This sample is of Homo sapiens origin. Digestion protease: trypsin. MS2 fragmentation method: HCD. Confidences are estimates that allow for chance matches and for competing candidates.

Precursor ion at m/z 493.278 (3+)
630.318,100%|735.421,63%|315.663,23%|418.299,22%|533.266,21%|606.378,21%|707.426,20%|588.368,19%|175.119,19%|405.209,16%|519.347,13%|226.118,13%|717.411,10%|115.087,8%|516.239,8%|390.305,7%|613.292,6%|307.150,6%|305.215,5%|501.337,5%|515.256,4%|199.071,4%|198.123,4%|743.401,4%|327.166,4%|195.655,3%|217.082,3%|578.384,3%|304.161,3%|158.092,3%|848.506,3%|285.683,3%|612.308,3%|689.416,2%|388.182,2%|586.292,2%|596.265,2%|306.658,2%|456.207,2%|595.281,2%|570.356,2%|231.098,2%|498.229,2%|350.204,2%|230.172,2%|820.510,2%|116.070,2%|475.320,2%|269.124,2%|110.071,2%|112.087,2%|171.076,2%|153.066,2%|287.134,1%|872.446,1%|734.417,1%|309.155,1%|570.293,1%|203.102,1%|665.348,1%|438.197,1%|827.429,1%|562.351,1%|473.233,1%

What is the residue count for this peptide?
Residue count: 10.

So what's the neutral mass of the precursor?
(m/z − 1.00728) × 3 = 1476.812 Da.

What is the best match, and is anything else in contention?
[TMTpro]-ITSEIPQTER - 99%

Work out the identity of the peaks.
imm R-NH3	112.087
y1-NH3+	158.092
y1+	175.119
internal PQ-CO	198.123
internal SE-H2O	199.071
internal TE-CO	203.102
internal SE	217.082
internal PQ	226.118
internal TE	231.098
y2-NH3+	287.134
y2+	304.161
cleaved tag	305.215
y5-H2O++	306.658
y5-NH3++	307.150
internal PQT-H2O	309.155
y5++	315.663
internal PQT	327.166
y3-NH3+	388.182
a1+	390.305
y3+	405.209
b1+	418.299
internal PQTE	456.207
b2-H2O+	501.337
y4-H2O+	515.256
y4-NH3+	516.239
b2+	519.347
y4+	533.266
a3+	578.384
b3-H2O+	588.368
b3+	606.378
y5-H2O+	612.308
y5-NH3+	613.292
y5+	630.318
a4+	707.426
b4-H2O+	717.411
b4+	735.421
y6+	743.401
a5+	820.510
b5+	848.506
y7+	872.446